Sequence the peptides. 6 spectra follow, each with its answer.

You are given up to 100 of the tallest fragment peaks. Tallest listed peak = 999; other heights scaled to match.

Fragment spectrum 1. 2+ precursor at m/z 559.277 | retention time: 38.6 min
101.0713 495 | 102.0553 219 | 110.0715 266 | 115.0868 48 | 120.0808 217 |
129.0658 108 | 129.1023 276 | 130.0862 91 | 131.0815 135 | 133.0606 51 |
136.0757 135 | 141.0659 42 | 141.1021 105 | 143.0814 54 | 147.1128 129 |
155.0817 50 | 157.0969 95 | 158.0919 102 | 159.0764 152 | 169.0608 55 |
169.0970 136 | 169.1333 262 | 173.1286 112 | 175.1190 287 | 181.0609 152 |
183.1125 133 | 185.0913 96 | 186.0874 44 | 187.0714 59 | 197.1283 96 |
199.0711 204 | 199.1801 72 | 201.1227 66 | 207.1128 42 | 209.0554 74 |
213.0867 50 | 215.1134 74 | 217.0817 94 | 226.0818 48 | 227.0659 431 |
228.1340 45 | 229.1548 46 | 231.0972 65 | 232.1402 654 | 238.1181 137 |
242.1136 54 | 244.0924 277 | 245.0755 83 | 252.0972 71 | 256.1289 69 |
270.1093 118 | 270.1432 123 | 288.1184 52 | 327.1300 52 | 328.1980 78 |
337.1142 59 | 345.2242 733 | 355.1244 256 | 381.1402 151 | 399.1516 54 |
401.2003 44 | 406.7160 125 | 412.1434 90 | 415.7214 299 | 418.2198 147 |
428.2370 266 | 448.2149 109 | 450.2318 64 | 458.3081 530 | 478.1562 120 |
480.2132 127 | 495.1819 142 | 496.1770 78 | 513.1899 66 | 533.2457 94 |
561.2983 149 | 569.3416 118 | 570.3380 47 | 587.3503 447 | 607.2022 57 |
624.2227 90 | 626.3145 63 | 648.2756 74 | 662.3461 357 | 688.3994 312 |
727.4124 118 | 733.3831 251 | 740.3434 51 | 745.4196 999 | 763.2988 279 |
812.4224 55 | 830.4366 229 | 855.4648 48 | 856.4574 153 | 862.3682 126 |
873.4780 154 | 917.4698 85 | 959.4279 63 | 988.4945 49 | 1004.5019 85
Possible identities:
1. EDQGTEILGR (prob. 0.99)
Fragment ions: immonium Q (101.0713), a1 (102.0553), int. GT-CO (131.0815), int. GT-H2O (141.0659), y1-NH3 (158.0919), int. GT (159.0764), y1 (175.1190), int. QG (186.0874), int. TE-H2O (213.0867), y2-NH3 (215.1134), a2 (217.0817), b2-H2O (227.0659), int. TE (231.0972), y2 (232.1402), int. DQ (244.0924), b2 (245.0755), int. GTE-H2O (270.1093), int. GTE (288.1184), y3-NH3 (328.1980), y3 (345.2242), b3-H2O (355.1244), int. GTEI (401.2003), b4-H2O (412.1434), y8-H2O^2 (428.2370), y4 (458.3081), b5-H2O (513.1899), y5-H2O (569.3416), y5 (587.3503), y6 (688.3994), y7-H2O (727.4124), y7 (745.4196), y8-H2O (855.4648), y8-NH3 (856.4574), y8 (873.4780)

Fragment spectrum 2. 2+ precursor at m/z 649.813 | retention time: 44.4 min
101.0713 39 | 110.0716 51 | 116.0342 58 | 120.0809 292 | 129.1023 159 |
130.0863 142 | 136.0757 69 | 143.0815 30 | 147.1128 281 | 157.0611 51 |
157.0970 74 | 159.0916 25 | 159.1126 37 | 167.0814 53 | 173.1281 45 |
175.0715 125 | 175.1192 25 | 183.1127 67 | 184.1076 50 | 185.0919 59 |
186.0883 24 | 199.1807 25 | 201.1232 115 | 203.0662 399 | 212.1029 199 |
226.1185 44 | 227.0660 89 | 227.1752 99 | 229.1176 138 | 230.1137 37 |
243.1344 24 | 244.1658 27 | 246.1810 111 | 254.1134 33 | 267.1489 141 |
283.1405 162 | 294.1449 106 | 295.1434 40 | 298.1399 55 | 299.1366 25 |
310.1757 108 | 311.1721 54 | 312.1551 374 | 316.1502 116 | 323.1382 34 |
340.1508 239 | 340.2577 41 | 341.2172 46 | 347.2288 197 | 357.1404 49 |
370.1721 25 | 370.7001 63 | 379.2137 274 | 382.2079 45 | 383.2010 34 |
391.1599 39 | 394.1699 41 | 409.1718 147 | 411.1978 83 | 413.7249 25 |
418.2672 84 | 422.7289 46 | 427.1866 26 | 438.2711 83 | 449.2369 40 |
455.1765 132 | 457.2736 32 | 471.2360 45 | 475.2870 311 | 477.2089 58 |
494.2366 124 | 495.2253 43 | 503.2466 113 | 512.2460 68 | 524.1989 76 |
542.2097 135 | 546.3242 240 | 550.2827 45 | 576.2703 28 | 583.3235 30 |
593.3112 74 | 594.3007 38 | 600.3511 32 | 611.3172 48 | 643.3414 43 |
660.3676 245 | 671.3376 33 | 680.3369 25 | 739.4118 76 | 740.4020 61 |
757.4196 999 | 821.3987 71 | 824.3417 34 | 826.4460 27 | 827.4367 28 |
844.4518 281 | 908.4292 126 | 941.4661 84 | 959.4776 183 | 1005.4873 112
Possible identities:
1. [Gln->pyro-Glu]-QDIDSPNAGATVK (prob. 0.99)
Fragment ions: immonium Q (101.0713), y1-H2O (129.1023), y1-NH3 (130.0863), y1 (147.1128), int. SP-CO (157.0970), int. SP-H2O (167.0814), int. TV-CO (173.1281), int. DS-CO (175.0715), int. TV-H2O (183.1127), int. PN-CO (184.1076), int. SP (185.0919), int. NA (186.0883), int. TV (201.1232), int. DS (203.0662), int. PN (212.1029), b2 (227.0660), int. DI (229.1176), int. GAT (230.1137), y2 (246.1810), int. PNA (283.1405), int. IDS-H2O (298.1399), int. SPN (299.1366), a3 (312.1551), int. IDS (316.1502), b3 (340.1508), y3 (347.2288), int. SPNA (370.1721), y8-NH3^2 (370.7001), y8^2 (379.2137), int. PNAGA (411.1978), y9-H2O^2 (413.7249), y4 (418.2672), y9^2 (422.7289), b4 (455.1765), y5-H2O (457.2736), y10-H2O^2 (471.2360), y5 (475.2870), int. PNAGAT (512.2460), b5-H2O (524.1989), b5 (542.2097), y6 (546.3242), y12^2 (594.3007), y7-NH3 (643.3414), y7 (660.3676), y8-H2O (739.4118), y8 (757.4196), b8 (824.3417), y9-H2O (826.4460), y9 (844.4518), y10-H2O (941.4661), y10 (959.4776)

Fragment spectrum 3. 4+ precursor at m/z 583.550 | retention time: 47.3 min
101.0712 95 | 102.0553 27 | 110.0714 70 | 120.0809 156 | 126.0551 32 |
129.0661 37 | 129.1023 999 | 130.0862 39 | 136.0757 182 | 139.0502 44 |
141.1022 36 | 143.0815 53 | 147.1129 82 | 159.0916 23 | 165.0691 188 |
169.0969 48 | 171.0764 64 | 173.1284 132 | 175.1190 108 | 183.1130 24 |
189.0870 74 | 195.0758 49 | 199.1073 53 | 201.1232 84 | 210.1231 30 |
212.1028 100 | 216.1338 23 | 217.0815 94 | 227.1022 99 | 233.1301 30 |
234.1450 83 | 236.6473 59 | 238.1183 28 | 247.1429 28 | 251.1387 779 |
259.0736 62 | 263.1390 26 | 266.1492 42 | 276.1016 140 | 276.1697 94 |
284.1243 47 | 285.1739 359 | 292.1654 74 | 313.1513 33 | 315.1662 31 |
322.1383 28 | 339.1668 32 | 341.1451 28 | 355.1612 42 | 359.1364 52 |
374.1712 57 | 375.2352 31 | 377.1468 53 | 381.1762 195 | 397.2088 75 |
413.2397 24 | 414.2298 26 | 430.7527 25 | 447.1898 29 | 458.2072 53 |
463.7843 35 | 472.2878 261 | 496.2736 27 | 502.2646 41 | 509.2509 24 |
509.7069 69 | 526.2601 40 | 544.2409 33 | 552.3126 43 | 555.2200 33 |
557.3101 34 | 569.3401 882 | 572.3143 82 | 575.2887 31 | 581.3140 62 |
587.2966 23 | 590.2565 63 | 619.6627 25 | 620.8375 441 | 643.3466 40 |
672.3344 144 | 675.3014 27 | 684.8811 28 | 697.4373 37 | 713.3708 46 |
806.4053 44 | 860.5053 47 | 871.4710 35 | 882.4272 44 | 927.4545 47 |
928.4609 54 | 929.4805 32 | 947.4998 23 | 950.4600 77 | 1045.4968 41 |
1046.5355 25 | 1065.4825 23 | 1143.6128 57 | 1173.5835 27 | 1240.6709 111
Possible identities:
1. M[Oxidation]QTVNPEFKPPADYKPPVTR (prob. 0.99)
Fragment ions: immonium Q (101.0712), immonium E (102.0553), immonium F (120.0809), immonium Y (136.0757), y1 (175.1190), b2-CH4SO (212.1028), y4^2 (236.6473), b2-NH3 (259.0736), int. PPA (266.1492), b2 (276.1016), y2 (276.1697), int. PAD (284.1243), y5^2 (285.1739), b3-CH4SO (313.1513), int. TVN (315.1662), int. NPE (341.1451), b3-H2O (359.1364), int. PEF (374.1712), y3 (375.2352), b3 (377.1468), int. PPAD (381.1762), y11^3 (414.2298), y7^2 (430.7527), int. PADY (447.1898), b4-H2O (458.2072), y4 (472.2878), int. PEFK (502.2646), b5-CH4SO (526.2601), int. PPADY (544.2409), y5-NH3 (552.3126), y5 (569.3401), y10^2 (572.3143), y15^3 (581.3140), b5 (590.2565), y11^2 (620.8375), int. PPADYK (672.3344), y12^2 (684.8811), y6 (697.4373), y7 (860.5053), y15^2 (871.4710), y10 (1143.6128), y11 (1240.6709)

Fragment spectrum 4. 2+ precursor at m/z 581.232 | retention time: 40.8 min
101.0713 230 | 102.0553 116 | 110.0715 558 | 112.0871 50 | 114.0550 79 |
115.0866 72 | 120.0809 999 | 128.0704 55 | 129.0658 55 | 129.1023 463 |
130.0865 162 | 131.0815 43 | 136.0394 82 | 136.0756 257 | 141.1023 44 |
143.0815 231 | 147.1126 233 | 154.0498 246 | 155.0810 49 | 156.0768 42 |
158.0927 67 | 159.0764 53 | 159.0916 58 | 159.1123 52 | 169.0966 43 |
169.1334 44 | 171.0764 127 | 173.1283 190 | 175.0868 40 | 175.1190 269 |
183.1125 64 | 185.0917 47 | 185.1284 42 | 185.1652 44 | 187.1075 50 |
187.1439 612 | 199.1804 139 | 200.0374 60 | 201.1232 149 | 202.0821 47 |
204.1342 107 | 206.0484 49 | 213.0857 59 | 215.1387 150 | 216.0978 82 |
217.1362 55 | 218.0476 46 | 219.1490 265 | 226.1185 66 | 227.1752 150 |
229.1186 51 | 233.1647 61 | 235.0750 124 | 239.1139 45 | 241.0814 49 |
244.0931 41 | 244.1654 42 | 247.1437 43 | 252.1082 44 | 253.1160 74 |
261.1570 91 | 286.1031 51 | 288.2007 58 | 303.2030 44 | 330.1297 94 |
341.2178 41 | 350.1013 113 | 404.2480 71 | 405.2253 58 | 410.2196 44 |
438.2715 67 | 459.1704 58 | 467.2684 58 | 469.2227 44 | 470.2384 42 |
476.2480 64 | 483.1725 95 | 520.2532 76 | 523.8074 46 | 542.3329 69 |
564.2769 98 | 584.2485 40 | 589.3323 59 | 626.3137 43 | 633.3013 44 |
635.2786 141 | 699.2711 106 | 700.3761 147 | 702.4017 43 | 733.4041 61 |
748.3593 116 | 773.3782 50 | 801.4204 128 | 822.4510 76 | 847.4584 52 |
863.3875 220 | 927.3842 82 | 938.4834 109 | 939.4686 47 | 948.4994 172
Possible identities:
1. SM[Oxidation]DIDDFM[Oxidation]R (prob. 0.99)
Fragment ions: immonium R-NH3 (112.0871), immonium F (120.0809), y1-NH3 (158.0927), b2-CH4SO (171.0764), y1 (175.1190), b2 (235.0750), b3-CH4SO (286.1031), b3 (350.1013), y3-CH4SO (405.2253), y3 (469.2227), y4-CH4SO (520.2532), y4 (584.2485), y5-CH4SO (635.2786), y5 (699.2711), y6-CH4SO (748.3593), y7-CH4SO (863.3875), y7 (927.3842)

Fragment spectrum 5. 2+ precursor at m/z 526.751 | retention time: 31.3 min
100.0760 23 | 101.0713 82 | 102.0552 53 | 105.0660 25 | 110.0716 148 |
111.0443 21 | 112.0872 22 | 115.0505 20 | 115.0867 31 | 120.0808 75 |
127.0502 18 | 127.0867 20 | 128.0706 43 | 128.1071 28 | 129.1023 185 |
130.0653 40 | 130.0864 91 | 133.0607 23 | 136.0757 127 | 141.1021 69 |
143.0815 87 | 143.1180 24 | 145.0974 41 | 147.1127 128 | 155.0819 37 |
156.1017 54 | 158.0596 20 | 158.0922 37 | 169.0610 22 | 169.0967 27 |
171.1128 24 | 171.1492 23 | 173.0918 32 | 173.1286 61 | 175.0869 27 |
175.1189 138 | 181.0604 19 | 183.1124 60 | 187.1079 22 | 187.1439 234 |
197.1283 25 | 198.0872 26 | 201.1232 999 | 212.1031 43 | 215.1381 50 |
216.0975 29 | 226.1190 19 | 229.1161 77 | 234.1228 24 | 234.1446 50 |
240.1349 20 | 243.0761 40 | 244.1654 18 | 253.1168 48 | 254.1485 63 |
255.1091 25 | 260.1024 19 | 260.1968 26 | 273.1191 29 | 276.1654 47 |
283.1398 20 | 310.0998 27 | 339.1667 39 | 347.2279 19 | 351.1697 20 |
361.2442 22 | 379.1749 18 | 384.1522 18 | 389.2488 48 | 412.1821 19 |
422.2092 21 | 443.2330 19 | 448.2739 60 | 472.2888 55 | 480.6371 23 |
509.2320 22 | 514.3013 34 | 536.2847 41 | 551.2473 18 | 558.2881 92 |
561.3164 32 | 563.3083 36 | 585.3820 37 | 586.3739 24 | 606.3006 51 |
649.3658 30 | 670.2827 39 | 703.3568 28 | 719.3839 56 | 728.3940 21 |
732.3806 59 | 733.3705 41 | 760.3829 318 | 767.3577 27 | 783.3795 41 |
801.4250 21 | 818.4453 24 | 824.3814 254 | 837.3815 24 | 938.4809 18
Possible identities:
1. DIGGM[Oxidation]DSTLK (prob. 0.99)
Fragment ions: y1-H2O (129.1023), y1-NH3 (130.0864), y1 (147.1127), a2 (201.1232), b2 (229.1161), y2 (260.1968), y3 (361.2442), y4 (448.2739), y5 (563.3083), y7-CH4SO (703.3568), y8-CH4SO (760.3829), y7 (767.3577), y8 (824.3814)

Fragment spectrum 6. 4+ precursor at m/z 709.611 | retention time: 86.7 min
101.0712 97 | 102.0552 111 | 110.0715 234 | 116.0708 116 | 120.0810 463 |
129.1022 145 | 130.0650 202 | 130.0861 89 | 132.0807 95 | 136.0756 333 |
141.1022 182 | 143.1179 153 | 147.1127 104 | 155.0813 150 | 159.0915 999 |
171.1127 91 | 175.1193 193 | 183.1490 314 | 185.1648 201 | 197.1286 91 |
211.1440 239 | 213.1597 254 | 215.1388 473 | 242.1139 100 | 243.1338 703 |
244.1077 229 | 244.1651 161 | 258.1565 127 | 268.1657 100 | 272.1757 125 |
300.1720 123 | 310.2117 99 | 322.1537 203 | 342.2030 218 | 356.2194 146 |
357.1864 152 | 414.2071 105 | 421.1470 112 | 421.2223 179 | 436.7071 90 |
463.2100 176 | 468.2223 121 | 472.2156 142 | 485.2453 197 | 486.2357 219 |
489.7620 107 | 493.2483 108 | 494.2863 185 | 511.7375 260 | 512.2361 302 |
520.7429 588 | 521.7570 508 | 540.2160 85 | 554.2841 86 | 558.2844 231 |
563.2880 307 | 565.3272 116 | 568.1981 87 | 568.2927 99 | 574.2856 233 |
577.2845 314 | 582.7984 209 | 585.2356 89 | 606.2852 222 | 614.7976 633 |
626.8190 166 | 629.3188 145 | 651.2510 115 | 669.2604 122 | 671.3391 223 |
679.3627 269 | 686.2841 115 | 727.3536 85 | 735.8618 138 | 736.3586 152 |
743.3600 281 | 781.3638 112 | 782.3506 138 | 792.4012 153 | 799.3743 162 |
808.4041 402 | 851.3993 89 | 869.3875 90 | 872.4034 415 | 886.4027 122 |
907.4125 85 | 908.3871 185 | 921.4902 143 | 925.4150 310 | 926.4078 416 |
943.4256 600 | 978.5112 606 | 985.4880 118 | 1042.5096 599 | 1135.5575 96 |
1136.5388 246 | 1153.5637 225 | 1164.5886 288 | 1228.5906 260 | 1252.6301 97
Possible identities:
1. QGDHFTLSGPLVLEIWGIENAHVM[Oxidation]R (prob. 0.99)
Fragment ions: a1 (101.0712), immonium E (102.0552), immonium H (110.0715), immonium F (120.0810), int. GI-CO (143.1179), int. GP (155.0813), immonium W (159.0915), int. GI (171.1127), y1 (175.1193), int. PL-CO (183.1490), int. LV-CO (185.1648), int. TL-H2O (197.1286), int. PL (211.1440), int. LV (213.1597), int. TL (215.1388), int. SGP (242.1139), int. LE (243.1338), int. WG (244.1077), y2-CH4SO (258.1565), int. GPL (268.1657), int. IW-CO (272.1757), int. IW (300.1720), int. PLV (310.2117), y2 (322.1537), int. VLE (342.2030), int. LEI (356.2194), b4-NH3 (421.1470), y3 (421.2223), y7^2 (436.7071), b9-H2O^2 (463.2100), b9^2 (472.2156), int. EIWG (486.2357), y9-CH4SO^2 (489.7620), y8^2 (493.2483), y4-CH4SO (494.2863), b10-H2O^2 (511.7375), b10-H2O^2 13C (512.2361), b10^2 (520.7429), y9^2 (521.7570), y4 (558.2844), b11^2 (577.2845), y10-CH4SO^2 (582.7984), b5 (585.2356), y10-NH3^2 (606.2852), y10^2 (614.7976), b12^2 (626.8190), y5 (629.3188), b6-NH3 (669.2604), y11^2 (671.3391), y6-CH4SO (679.3627), b6 (686.2841), y12-NH3^2 (727.3536), y12^2 (735.8618), y12^2 13C (736.3586), y6 (743.3600), b7-H2O (781.3638), b7-NH3 (782.3506), y13^2 (792.4012), b7 (799.3743), y7-CH4SO (808.4041), y7 (872.4034), b8 (886.4027), y8-CH4SO (921.4902), b9-H2O (925.4150), b9-NH3 (926.4078), b9 (943.4256), y9-CH4SO (978.5112), y8 (985.4880), y9 (1042.5096), b11-H2O (1135.5575), b11-NH3 (1136.5388), b11 (1153.5637), y10-CH4SO (1164.5886), y10 (1228.5906), b12 (1252.6301)

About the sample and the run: Organism: Drosophila melanogaster. Digestion: trypsin. Setup: Q Exactive, HCD.